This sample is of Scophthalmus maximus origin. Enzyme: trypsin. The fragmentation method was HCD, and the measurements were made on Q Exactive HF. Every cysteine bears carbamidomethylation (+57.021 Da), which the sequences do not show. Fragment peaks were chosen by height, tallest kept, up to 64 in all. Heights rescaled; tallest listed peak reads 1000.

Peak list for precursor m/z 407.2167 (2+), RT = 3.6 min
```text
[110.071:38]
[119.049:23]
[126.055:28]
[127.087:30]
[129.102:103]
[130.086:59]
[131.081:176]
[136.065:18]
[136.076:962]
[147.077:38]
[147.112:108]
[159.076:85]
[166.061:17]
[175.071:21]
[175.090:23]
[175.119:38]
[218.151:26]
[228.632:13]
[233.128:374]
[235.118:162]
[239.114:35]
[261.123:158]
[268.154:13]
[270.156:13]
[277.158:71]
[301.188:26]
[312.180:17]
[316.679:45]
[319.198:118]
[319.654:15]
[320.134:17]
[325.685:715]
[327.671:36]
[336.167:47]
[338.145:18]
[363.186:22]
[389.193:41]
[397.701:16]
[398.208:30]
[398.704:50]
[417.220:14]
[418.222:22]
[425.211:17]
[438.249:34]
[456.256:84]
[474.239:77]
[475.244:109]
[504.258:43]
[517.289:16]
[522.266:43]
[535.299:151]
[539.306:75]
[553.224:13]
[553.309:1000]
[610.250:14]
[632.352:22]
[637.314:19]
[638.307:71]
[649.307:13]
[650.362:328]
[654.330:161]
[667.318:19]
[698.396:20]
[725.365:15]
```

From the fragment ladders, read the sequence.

For precursor m/z 407.2167 and charge 2+: neutral mass 812.419 Da.

The y ions, taken from the C-terminus, build up from water plus a proton (19.018):
y1 147.112: +128.094 = K
y2 218.151: +71.039 = A
y3 319.198: +101.047 = T
y4 456.256: +137.058 = H
y5 553.309: +97.053 = P
y6 650.362: +97.053 = P
Gap between the last y ion and the whole peptide (MH+): 163.06 = Y

b ladder, starting at 1.007 for a proton, read from the N-terminus:
b2 261.123: +260.116 = possibly L/I + M(+15.99), or P + Y
b 667.318: +406.195 = residues left unassigned
How far from the last b ion to MH+ minus water? 128.10 = K

Match: YPPHTAK, calculated mass 812.418 Da.

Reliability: 99%
Assignments:
H immonium: 110.07
y1-H2O: 129.10
y1-NH3: 130.09
Y immonium: 136.08
y1: 147.11
y2: 218.15
y4++: 228.63
a2: 233.13
int. PH: 235.12
b4-H2O++: 239.11
b2: 261.12
y5-H2O++: 268.15
y5++: 277.16
y3-H2O: 301.19
y6-H2O++: 316.68
y3: 319.20
y6++: 325.69
int. PHT: 336.17
precursor-H2O++: 398.21
precursor-NH3++: 398.70
y4-H2O: 438.25
y4: 456.26
int. PPHTA: 504.26
y5-H2O: 535.30
y5: 553.31
y6-H2O: 632.35
b6-H2O: 649.31
y6: 650.36
b6: 667.32